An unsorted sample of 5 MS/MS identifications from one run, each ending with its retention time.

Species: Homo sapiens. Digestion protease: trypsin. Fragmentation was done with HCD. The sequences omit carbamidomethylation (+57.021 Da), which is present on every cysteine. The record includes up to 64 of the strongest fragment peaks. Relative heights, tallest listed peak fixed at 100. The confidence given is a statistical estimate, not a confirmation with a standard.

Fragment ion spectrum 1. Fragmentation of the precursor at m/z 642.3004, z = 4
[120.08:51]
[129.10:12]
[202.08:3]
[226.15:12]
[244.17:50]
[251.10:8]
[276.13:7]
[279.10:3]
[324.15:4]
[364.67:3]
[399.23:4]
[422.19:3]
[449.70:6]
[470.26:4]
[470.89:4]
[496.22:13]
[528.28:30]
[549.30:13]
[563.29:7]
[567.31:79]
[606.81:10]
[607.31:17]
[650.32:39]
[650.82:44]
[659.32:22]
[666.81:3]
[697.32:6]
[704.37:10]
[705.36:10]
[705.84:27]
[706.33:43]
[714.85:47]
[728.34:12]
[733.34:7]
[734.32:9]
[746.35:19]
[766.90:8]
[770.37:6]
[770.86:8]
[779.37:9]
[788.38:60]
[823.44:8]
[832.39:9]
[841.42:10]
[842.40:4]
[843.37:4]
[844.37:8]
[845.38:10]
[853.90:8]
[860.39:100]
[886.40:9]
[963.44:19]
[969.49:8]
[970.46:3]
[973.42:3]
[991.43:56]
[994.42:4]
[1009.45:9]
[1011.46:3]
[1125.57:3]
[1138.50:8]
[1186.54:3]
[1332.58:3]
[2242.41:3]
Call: RLEEMSNMFQ[Deamidated]SSGVQHHPPEPK
Probability: 0.99
Marked peaks:
[120.08:51] [immonium F]
[129.10:12] [y1-H2O]
[202.08:3] [int. SN]
[226.15:12] [y2-H2O]
[244.17:50] [y2]
[251.10:8] [?]
[276.13:7] [?]
[279.10:3] [?]
[324.15:4] [int. PPE]
[364.67:3] [b6-H2O++]
[399.23:4] [b3]
[422.19:3] [?]
[449.70:6] [?]
[470.26:4] [y4]
[470.89:4] [?]
[496.22:13] [b8++]
[528.28:30] [b4]
[549.30:13] [y5-H2O]
[563.29:7] [y10++]
[567.31:79] [y5]
[606.81:10] [y11++]
[607.31:17] [?]
[650.32:39] [y12++]
[650.82:44] [y12++ iso1]
[659.32:22] [b5]
[666.81:3] [?]
[697.32:6] [?]
[704.37:10] [y6]
[705.36:10] [?]
[705.84:27] [y13-H2O++]
[706.33:43] [y13-NH3++]
[714.85:47] [y13++]
[728.34:12] [b6-H2O]
[733.34:7] [?]
[734.32:9] [?]
[746.35:19] [b6]
[766.90:8] [?]
[770.37:6] [?]
[770.86:8] [?]
[779.37:9] [y14-H2O++]
[788.38:60] [y14++]
[823.44:8] [?]
[832.39:9] [a7]
[841.42:10] [y7]
[842.40:4] [?]
[843.37:4] [b7-NH3]
[844.37:8] [?]
[845.38:10] [y15-NH3++]
[853.90:8] [y15++]
[860.39:100] [b7]
[886.40:9] [?]
[963.44:19] [a8]
[969.49:8] [y8]
[970.46:3] [?]
[973.42:3] [b8-H2O]
[991.43:56] [b8]
[994.42:4] [?]
[1009.45:9] [?]
[1011.46:3] [?]
[1125.57:3] [y10]
[1138.50:8] [b9]
[1186.54:3] [?]
[1332.58:3] [?]
[2242.41:3] [?]
Retention time: 34.9 min

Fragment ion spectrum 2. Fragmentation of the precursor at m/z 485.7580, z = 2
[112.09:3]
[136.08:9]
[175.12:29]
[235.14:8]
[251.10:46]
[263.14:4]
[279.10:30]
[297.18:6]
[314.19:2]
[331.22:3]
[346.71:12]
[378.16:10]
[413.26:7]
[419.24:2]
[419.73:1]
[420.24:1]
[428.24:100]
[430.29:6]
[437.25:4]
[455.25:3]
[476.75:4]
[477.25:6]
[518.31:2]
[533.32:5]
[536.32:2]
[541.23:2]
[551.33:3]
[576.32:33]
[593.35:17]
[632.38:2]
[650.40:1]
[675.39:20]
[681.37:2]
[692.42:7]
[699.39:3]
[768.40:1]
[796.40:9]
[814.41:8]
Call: DYVYVRR
Probability: 0.99
Marked peaks:
[112.09:3] [immonium R-NH3]
[136.08:9] [immonium Y]
[175.12:29] [y1]
[235.14:8] [int. YV-CO]
[251.10:46] [a2]
[263.14:4] [int. YV]
[279.10:30] [b2]
[297.18:6] [y4++]
[314.19:2] [y2-NH3]
[331.22:3] [y2]
[346.71:12] [y5++]
[378.16:10] [b3]
[413.26:7] [y3-NH3]
[419.24:2] [int. YVR]
[419.73:1] [y6-NH3++]
[420.24:1] [?]
[428.24:100] [y6++]
[430.29:6] [y3]
[437.25:4] [?]
[455.25:3] [?]
[476.75:4] [prec-H2O++]
[477.25:6] [prec-NH3++]
[518.31:2] [int. VYVR]
[533.32:5] [?]
[536.32:2] [?]
[541.23:2] [b4]
[551.33:3] [?]
[576.32:33] [y4-NH3]
[593.35:17] [y4]
[632.38:2] [?]
[650.40:1] [?]
[675.39:20] [y5-NH3]
[681.37:2] [?]
[692.42:7] [y5]
[699.39:3] [?]
[768.40:1] [a6]
[796.40:9] [b6]
[814.41:8] [?]
Retention time: 26.4 min

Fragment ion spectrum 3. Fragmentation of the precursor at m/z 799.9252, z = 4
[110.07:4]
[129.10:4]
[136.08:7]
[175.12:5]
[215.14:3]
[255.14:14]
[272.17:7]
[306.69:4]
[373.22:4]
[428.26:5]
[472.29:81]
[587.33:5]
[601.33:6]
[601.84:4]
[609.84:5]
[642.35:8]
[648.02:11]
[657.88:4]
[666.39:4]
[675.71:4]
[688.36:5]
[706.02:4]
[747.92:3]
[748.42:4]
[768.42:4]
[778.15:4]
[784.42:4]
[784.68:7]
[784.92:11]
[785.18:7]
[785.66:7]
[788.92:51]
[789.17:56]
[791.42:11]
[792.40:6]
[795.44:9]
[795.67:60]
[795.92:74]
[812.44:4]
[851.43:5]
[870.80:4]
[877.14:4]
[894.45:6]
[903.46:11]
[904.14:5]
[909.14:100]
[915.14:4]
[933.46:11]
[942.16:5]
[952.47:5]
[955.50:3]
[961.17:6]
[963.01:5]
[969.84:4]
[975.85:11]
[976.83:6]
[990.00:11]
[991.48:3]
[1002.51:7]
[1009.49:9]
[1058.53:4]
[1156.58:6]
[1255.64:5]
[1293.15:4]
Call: LWRRPITGTHLYQYRVFGTYTDVTPR
Probability: 0.99
Marked peaks:
[110.07:4] [immonium H]
[129.10:4] [?]
[136.08:7] [immonium Y]
[175.12:5] [y1]
[215.14:3] [int. IT]
[255.14:14] [y2-NH3]
[272.17:7] [y2]
[306.69:4] [b4++]
[373.22:4] [y3]
[428.26:5] [?]
[472.29:81] [y4]
[587.33:5] [?]
[601.33:6] [b10-NH3++]
[601.84:4] [?]
[609.84:5] [b10++]
[642.35:8] [?]
[648.02:11] [b15+++]
[657.88:4] [b11-NH3++]
[666.39:4] [b11++]
[675.71:4] [?]
[688.36:5] [y6]
[706.02:4] [y17+++]
[747.92:3] [b12++]
[748.42:4] [b12++ iso1]
[768.42:4] [?]
[778.15:4] [?]
[784.42:4] [?]
[784.68:7] [?]
[784.92:11] [?]
[785.18:7] [?]
[785.66:7] [?]
[788.92:51] [?]
[789.17:56] [?]
[791.42:11] [?]
[792.40:6] [y20+++]
[795.44:9] [?]
[795.67:60] [prec-NH3++++]
[795.92:74] [prec-NH3++++ iso1]
[812.44:4] [?]
[851.43:5] [y7]
[870.80:4] [b21+++]
[877.14:4] [?]
[894.45:6] [?]
[903.46:11] [?]
[904.14:5] [?]
[909.14:100] [b22+++]
[915.14:4] [?]
[933.46:11] [y15++]
[942.16:5] [b23+++]
[952.47:5] [y8]
[955.50:3] [?]
[961.17:6] [?]
[963.01:5] [b15-NH3++]
[969.84:4] [?]
[975.85:11] [b24+++]
[976.83:6] [?]
[990.00:11] [y16++]
[991.48:3] [y9-H2O]
[1002.51:7] [?]
[1009.49:9] [y9]
[1058.53:4] [y17++]
[1156.58:6] [y10]
[1255.64:5] [y11]
[1293.15:4] [y22++]
Retention time: 41.2 min

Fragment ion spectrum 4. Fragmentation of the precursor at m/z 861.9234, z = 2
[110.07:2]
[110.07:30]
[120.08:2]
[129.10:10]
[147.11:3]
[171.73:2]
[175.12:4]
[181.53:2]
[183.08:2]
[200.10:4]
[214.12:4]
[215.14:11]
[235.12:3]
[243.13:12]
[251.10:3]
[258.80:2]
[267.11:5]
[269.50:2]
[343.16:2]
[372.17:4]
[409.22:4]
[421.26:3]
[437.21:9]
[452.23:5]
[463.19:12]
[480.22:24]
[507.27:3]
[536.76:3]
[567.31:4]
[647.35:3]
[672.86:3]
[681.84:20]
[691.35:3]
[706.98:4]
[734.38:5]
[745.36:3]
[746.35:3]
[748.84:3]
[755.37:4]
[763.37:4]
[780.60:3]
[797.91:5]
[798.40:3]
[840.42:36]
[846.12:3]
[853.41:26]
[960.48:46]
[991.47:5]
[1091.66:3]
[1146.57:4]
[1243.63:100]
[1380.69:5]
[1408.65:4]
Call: [Carbamyl]-AVEHPSVPESPEFVR
Probability: 0.99
Marked peaks:
[110.07:2] [?]
[110.07:30] [immonium H]
[120.08:2] [immonium F]
[129.10:10] [?]
[147.11:3] [?]
[171.73:2] [?]
[175.12:4] [y1]
[181.53:2] [?]
[183.08:2] [?]
[200.10:4] [?]
[214.12:4] [b2]
[215.14:11] [?]
[235.12:3] [int. HP]
[243.13:12] [?]
[251.10:3] [?]
[258.80:2] [?]
[267.11:5] [int. EH]
[269.50:2] [?]
[343.16:2] [b3]
[372.17:4] [?]
[409.22:4] [?]
[421.26:3] [y3]
[437.21:9] [?]
[452.23:5] [a4]
[463.19:12] [?]
[480.22:24] [b4]
[507.27:3] [?]
[536.76:3] [?]
[567.31:4] [?]
[647.35:3] [y5]
[672.86:3] [?]
[681.84:20] [y12-H2O++]
[691.35:3] [?]
[706.98:4] [?]
[734.38:5] [y6]
[745.36:3] [b7-H2O]
[746.35:3] [?]
[748.84:3] [?]
[755.37:4] [y13++]
[763.37:4] [b7]
[780.60:3] [?]
[797.91:5] [?]
[798.40:3] [?]
[840.42:36] [?]
[846.12:3] [?]
[853.41:26] [prec-NH3++]
[960.48:46] [y8]
[991.47:5] [?]
[1091.66:3] [?]
[1146.57:4] [y10]
[1243.63:100] [y11]
[1380.69:5] [y12]
[1408.65:4] [?]
Retention time: 38.0 min

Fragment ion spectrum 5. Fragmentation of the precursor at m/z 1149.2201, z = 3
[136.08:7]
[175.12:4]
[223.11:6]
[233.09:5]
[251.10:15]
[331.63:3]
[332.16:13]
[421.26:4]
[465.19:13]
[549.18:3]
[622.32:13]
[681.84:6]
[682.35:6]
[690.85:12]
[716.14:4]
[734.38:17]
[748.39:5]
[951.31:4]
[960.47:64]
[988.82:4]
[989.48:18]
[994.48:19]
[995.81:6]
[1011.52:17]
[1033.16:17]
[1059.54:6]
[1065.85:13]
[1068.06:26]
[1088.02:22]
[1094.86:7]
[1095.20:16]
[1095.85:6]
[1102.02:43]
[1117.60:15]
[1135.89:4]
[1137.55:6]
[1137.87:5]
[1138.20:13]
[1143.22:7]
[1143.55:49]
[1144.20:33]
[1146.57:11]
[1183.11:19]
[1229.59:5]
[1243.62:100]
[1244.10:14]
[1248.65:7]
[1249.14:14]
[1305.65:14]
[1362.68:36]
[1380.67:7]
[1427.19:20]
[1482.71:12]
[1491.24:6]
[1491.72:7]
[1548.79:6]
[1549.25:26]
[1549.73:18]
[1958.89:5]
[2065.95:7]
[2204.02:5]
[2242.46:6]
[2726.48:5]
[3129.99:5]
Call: YSVDQENNMMVLVSRAVEHPSVPESPEFVR
Probability: 0.99
Marked peaks:
[136.08:7] [immonium Y]
[175.12:4] [y1]
[223.11:6] [a2]
[233.09:5] [b2-H2O]
[251.10:15] [b2]
[331.63:3] [?]
[332.16:13] [b3-H2O]
[421.26:4] [y3]
[465.19:13] [b4]
[549.18:3] [?]
[622.32:13] [y11++]
[681.84:6] [y12-H2O++]
[682.35:6] [y12-NH3++]
[690.85:12] [y12++]
[716.14:4] [?]
[734.38:17] [y6]
[748.39:5] [?]
[951.31:4] [?]
[960.47:64] [y8]
[988.82:4] [?]
[989.48:18] [?]
[994.48:19] [?]
[995.81:6] [?]
[1011.52:17] [y18++]
[1033.16:17] [?]
[1059.54:6] [y9]
[1065.85:13] [y28+++]
[1068.06:26] [y19++]
[1088.02:22] [?]
[1094.86:7] [y29+++]
[1095.20:16] [y29+++ iso1]
[1095.85:6] [?]
[1102.02:43] [b19++]
[1117.60:15] [y20++]
[1135.89:4] [?]
[1137.55:6] [?]
[1137.87:5] [?]
[1138.20:13] [?]
[1143.22:7] [prec-H2O+++]
[1143.55:49] [prec-NH3+++]
[1144.20:33] [?]
[1146.57:11] [y10]
[1183.11:19] [y21++]
[1229.59:5] [?]
[1243.62:100] [y11]
[1244.10:14] [?]
[1248.65:7] [y22++]
[1249.14:14] [?]
[1305.65:14] [y23++]
[1362.68:36] [y24++]
[1380.67:7] [y12]
[1427.19:20] [y25++]
[1482.71:12] [y26-NH3++]
[1491.24:6] [y26++]
[1491.72:7] [y13-H2O]
[1548.79:6] [?]
[1549.25:26] [?]
[1549.73:18] [?]
[1958.89:5] [?]
[2065.95:7] [b18]
[2204.02:5] [?]
[2242.46:6] [?]
[2726.48:5] [?]
[3129.99:5] [?]
Retention time: 51.1 min